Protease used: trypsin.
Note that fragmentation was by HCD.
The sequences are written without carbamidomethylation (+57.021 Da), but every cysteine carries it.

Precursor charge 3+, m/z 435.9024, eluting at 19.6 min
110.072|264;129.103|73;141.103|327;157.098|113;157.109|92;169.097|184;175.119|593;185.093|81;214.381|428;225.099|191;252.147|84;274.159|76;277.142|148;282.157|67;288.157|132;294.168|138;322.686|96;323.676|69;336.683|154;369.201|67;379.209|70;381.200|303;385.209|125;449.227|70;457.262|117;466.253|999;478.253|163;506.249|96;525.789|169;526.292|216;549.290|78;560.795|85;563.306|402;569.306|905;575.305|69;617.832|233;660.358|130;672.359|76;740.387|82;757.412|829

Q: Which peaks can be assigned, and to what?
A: y1 +R 175.119, y3 +GH 369.201, y4 +P 466.253, y5 +P 563.306, y5^2 282.157, y6 +P 660.358, y7 +P 757.412, y7^2 379.209, y8^2 +R 457.262, y9^2 +H 525.789, y10^2 +S 569.306, y11^2 +P 617.832, b2 +AP 169.097, b5 +SHR 549.290, b6^2 +P 323.676, y1-18 157.109, y2-18 294.168, y4-17 449.227, y7-17 740.387, y10-17^2 560.795, a2 141.103, int PS-28 157.098, int PS 185.093, int SH 225.099, int SHR 381.200, int PSHR 478.253, int PSHRP 575.305, int PSHRPP 672.359, Imm-H 110.072, y9^2 M+1 526.292

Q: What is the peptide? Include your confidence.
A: APSHRPPPPGHR
Chance of being right: 0.99

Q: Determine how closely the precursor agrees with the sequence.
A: That is an error of +0.3 ppm, since the calculated m/z is 435.9023.

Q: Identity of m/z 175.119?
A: The peak at m/z 175.119 is assigned to y1, which represents the last residue (R), charge 1+.